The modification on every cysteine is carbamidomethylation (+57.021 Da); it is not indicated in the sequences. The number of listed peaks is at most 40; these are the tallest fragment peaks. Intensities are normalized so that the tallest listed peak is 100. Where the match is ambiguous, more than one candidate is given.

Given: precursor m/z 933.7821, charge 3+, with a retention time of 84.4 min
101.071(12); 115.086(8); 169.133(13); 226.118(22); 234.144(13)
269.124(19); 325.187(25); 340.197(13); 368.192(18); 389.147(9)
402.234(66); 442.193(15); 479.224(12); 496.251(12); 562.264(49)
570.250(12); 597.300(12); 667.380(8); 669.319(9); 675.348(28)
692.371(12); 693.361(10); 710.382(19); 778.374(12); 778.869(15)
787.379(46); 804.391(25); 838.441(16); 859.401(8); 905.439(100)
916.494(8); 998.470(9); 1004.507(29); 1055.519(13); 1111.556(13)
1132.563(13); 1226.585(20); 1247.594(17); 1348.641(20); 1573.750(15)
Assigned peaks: imm(Q) 101.071; internal-PQ 226.118; y2 234.144; b3 269.124; internal-PVQ 325.187; a4 340.197; b4 368.192; internal-CID 389.147; y4 402.234; internal-DPQT 442.193; b5-NH3 479.224; b5 496.251; y5 562.264; internal-PQTDQ 570.250; b6 597.300; internal-PVQTLQ 667.380; internal-PQTDQV 669.319; y6 675.348; b7-H2O 692.371; b7-NH3 693.361; b7 710.382; y14-H2O++ 778.374; y14-NH3++ 778.869; y14++ 787.379; y7 804.391; b8 838.441; y8 905.439; b9 998.470; y9 1004.507; b10 1111.556; y10 1132.563; b11 1226.585; y11 1247.594; y12 1348.641; y14 1573.750
ID: GNPVQTLQCIDPQTDQVTEICPASK (99%)
Chemical formula: C116H191N33O43S2; Mass error: +1.1 ppm; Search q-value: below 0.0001; Precursor neutral mass: 2798.324 Da

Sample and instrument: The protease here was trypsin. Instrument: Orbitrap Exploris 480 (fragmentation by HCD).